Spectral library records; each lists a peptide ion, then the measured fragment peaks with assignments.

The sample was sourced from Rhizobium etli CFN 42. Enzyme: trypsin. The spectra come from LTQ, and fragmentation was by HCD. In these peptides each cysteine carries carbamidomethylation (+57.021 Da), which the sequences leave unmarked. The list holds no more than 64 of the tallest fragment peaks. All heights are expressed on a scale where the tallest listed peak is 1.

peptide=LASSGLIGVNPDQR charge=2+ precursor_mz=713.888
110.072=0.07, 120.081=0.07, 129.111=0.07, 131.082=0.23, 131.090=0.18, 157.134=0.07 = a2, 159.077=0.22, 175.120=0.17 = y1,
178.258=0.10, 178.268=0.19, 185.093=0.07, 185.129=0.11 = b2, 199.181=0.05, 230.115=0.28, 237.124=0.40, 265.119=0.14,
301.152=0.05, 303.179=0.32 = y2, 317.184=0.05, 345.178=0.08 = SSGL internal, 394.162=0.06, 398.206=0.07 = b5-H2O, 416.216=0.11 = b5, 452.226=0.06,
501.305=0.08 = a6, 504.279=0.10, 511.290=0.11 = b6-H2O, 515.259=0.19 = y4, 529.299=0.13 = b6, 589.286=0.16, 626.335=0.07, 629.302=0.24 = y5,
677.406=0.09, 688.356=0.16, 728.372=0.13 = y6, 732.375=0.17, 785.393=1.00 = y7, 787.425=0.10, 789.396=0.12, 806.449=0.28,
846.912=0.08, 847.411=0.11, 898.478=0.56 = y8, 900.508=0.09, 905.517=0.20, 920.444=0.20, 955.963=0.10, 991.485=0.08,
992.505=0.10, 993.523=0.13, 1011.562=0.11 = y9, 1015.536=0.29, 1034.560=0.21, 1058.526=0.15, 1068.585=0.17 = y10, 1114.604=0.15,
1122.547=0.06, 1139.521=0.05, 1145.592=0.06, 1155.616=0.11 = y11, 1163.603=0.38, 1242.651=0.15 = y12, 1251.663=0.07, 1295.769=0.40
How sure: 0.99

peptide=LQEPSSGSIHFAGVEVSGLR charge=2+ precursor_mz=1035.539
110.072=0.08 = imm. H, 115.062=0.02, 129.111=0.07, 131.119=0.02, 175.120=0.12 = y1, 178.262=1.00, 178.272=0.06, 225.125=0.03 = b2-NH3,
242.151=0.17 = b2, 258.110=0.03 = QE internal, 345.226=0.03 = y3, 371.195=0.09 = b3, 416.179=0.02 = PSSGS internal, 422.169=0.02, 432.258=0.07 = y4, 458.191=0.05,
511.255=0.02, 531.328=0.09 = y5, 586.319=0.07 = y11++, 660.370=0.09 = y6, 666.325=0.06, 694.356=0.02, 714.884=0.02 = y14++, 715.388=0.02 = y14++ M+1,
758.905=0.03, 759.445=0.02 = y7, 801.919=0.03 = y16++, 807.458=0.12, 813.395=0.03, 816.463=0.15 = y8, 841.442=0.03 = y17-H2O++, 850.445=0.55 = y17++,
879.435=0.05, 887.497=0.27 = y9, 896.498=0.10, 905.961=0.17 = y18-H2O++, 914.966=0.07 = y18++, 970.488=0.06 = y19-NH3++, 979.494=0.02, 1008.516=0.03,
1009.985=0.03, 1017.550=0.02 = y10-NH3, 1018.020=0.02, 1026.536=0.05 = prec-H2O++, 1027.036=0.07 = prec-NH3++, 1125.584=0.02, 1155.586=0.03 = a11, 1171.625=0.44 = y11,
1183.579=0.06 = b11, 1254.610=0.02 = b12, 1284.721=0.09 = y12, 1298.657=0.03, 1341.666=0.02, 1359.685=0.05, 1371.743=0.05 = y13, 1411.719=0.02,
1428.767=0.12 = y14, 1515.804=0.08 = y15, 1516.787=0.03, 1602.836=0.02 = y16, 1699.888=0.17 = y17, 1810.938=0.02, 1828.905=0.05, 1829.934=0.06
How sure: 0.99

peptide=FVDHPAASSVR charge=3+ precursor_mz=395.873
110.072=0.40 = imm. H, 120.081=0.99 = imm. F, 129.111=0.10, 141.103=0.06 = PA-CO internal, 156.078=0.05, 157.134=0.04, 158.093=0.05 = y1-NH3, 159.114=0.10 = SV-CO internal,
166.062=0.13, 169.098=0.05 = PA internal, 169.134=0.15, 175.120=0.33 = y1, 178.263=0.10, 187.109=0.06 = SV internal, 191.119=0.04, 197.129=0.08,
203.104=0.04, 209.141=0.06, 219.150=0.20 = a2, 220.109=0.10, 225.099=0.14 = DH-CO internal, 226.084=0.04, 226.120=0.04, 235.120=0.04 = HP internal,
236.068=0.07, 237.136=0.25, 253.094=0.39 = DH internal, 254.115=0.05, 258.157=0.16, 274.189=0.08 = y2, 283.106=0.06, 288.204=0.09,
297.157=0.05, 322.156=0.15, 325.152=0.05, 334.153=0.07, 344.195=0.14 = y7++, 351.167=0.08, 352.163=0.14 = VDH internal, 361.221=0.05 = y3,
364.210=0.05, 371.242=0.11, 403.719=0.07 = y8-H2O++, 412.724=0.07 = y8++, 433.257=0.04, 435.240=0.08, 440.252=0.05, 448.254=0.09 = y4,
457.254=0.09, 471.238=0.04 = a4, 472.290=0.09, 499.231=0.04 = b4, 501.287=0.06, 503.296=0.04, 519.291=0.18 = y5, 531.293=0.06,
587.306=0.06, 590.328=0.20 = y6, 605.326=0.14, 654.361=0.04, 669.371=0.11 = y7-H2O, 670.359=0.07 = y7-NH3, 676.355=0.04, 687.382=1.00 = y7
How sure: 0.99

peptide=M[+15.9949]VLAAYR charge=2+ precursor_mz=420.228
110.072=0.20, 112.088=0.06 = imm. R-NH3, 115.087=0.05, 116.071=0.05, 120.082=0.23, 127.087=0.05, 129.067=0.04, 129.103=0.06,
129.111=0.27, 136.077=0.20 = imm. Y, 155.119=0.25, 157.134=0.07 = LA-CO internal, 158.093=0.15 = y1-NH3, 173.129=0.18, 175.120=0.65 = y1, 178.264=0.17,
183.114=0.10 = b2-CH4SO, 185.129=0.05 = LA internal, 195.078=0.05, 195.114=0.26, 206.093=0.04, 219.117=0.74 = a2, 219.150=0.06, 229.175=0.10,
235.145=0.31, 247.113=0.18 = b2, 257.161=0.08, 259.076=0.04, 263.140=0.09, 267.109=0.05, 268.203=0.05, 274.105=0.05,
276.168=0.05, 288.205=0.05, 290.149=0.05, 294.183=0.05, 296.199=0.07 = b3-CH4SO, 321.157=0.32 = y2-NH3, 338.184=0.11 = y2, 349.151=0.04,
351.702=0.16, 360.197=0.11 = b3, 361.184=0.09, 388.229=0.13 = prec-CH4SO++, 392.195=0.08 = y3-NH3, 398.253=0.07, 409.221=0.18 = y3, 418.243=0.04,
449.293=0.08, 451.270=0.04, 480.259=0.62 = y4, 489.281=0.05, 506.788=0.08, 534.311=0.13, 562.379=0.09, 593.344=1.00 = y5,
601.388=0.27, 654.317=0.05, 665.353=0.12, 670.329=0.08, 692.411=0.15 = y6, 702.396=0.54, 725.439=0.09, 739.424=0.04
How sure: 0.99

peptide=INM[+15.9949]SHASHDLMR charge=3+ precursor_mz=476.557
110.072=0.20 = imm. H, 129.111=0.05, 143.119=0.12, 173.093=0.05, 175.120=0.34 = y1, 178.268=0.07, 181.062=0.06, 183.114=0.11,
189.088=0.13, 198.088=0.05, 211.109=0.08 = b2-NH3, 217.083=0.13, 225.099=0.12 = SH internal, 228.136=0.12 = b2, 230.636=0.10, 262.087=0.11 = NM[+15.9949] internal,
306.161=0.07 = y2, 328.163=0.06, 336.171=0.09 = y5++, 336.677=1.00, 379.687=0.05 = y6++, 406.178=0.06, 415.206=0.08 = y7++, 419.246=0.34 = y3,
427.512=0.07, 433.186=0.05, 438.863=0.10 = y11+++, 449.550=0.09, 470.882=0.06 = prec-NH3+++, 483.735=0.33 = y8++, 486.179=0.05 = NM[+15.9949]SH internal, 518.246=0.08 = y9-H2O++,
527.251=0.33 = y9++, 533.307=0.06, 534.273=0.27 = y4, 568.770=0.27 = y10-CH4SO++, 571.766=0.07, 573.762=0.05, 591.764=0.05 = y10-H2O++, 600.769=0.29 = y10++,
605.761=0.06, 608.766=0.08, 616.788=0.05, 617.279=0.26, 621.301=0.08, 625.792=0.67 = y11-CH4SO++, 631.276=0.12, 640.766=0.10,
648.785=0.07 = y11-H2O++, 649.279=0.23 = y11-NH3++, 657.791=0.73 = y11++, 663.275=0.10, 663.352=0.07, 663.777=0.11, 671.333=0.20 = y5, 685.403=0.07,
686.350=0.07, 733.389=0.06, 734.391=0.20, 757.388=0.56, 758.365=0.49 = y6, 829.402=0.56 = y7, 966.462=0.17 = y8, 1053.494=0.18 = y9
How sure: 0.99

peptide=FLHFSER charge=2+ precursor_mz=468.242
110.072=0.38 = imm. H, 112.088=0.01 = imm. R-NH3, 120.082=0.27 = imm. F, 129.111=0.56, 138.067=0.01, 146.138=0.03, 158.093=0.03 = y1-NH3, 166.062=0.03,
175.120=0.25 = y1, 178.266=0.05, 181.109=0.02, 189.124=0.03, 209.104=0.08, 215.159=0.03, 223.156=0.03 = LH-CO internal, 233.167=0.29 = a2,
234.125=0.02, 243.154=0.02, 251.104=0.06, 251.152=0.08 = LH internal, 252.108=0.06, 257.141=0.07 = HF-CO internal, 261.164=0.08 = b2, 271.178=0.01,
279.099=0.03, 280.103=0.05, 285.136=0.10 = HF internal, 287.136=0.01 = y2-NH3, 288.204=0.02, 289.160=0.01, 304.163=0.02 = y2, 320.137=0.03,
329.160=0.03 = y5-H2O++, 338.166=1.00 = y5++, 354.230=0.02, 358.182=0.03, 358.211=0.02, 375.237=0.06, 376.193=0.10, 380.210=0.05 = b3-H2O,
391.196=0.21 = y3, 394.708=0.11 = y6++, 398.221=0.14 = b3, 445.552=0.02, 446.274=0.17, 450.724=0.05, 461.282=0.03, 501.210=0.02 = HFSE internal,
520.255=0.02 = y4-H2O, 521.237=0.03 = y4-NH3, 538.265=0.78 = y4, 547.343=0.02, 556.830=0.02, 559.359=0.16, 637.347=0.01, 648.389=0.05,
658.298=0.03 = y5-NH3, 674.387=0.29, 675.326=0.59 = y5, 743.409=0.03, 761.418=0.35, 762.479=0.02, 771.404=0.05, 788.409=0.06 = y6
How sure: 0.99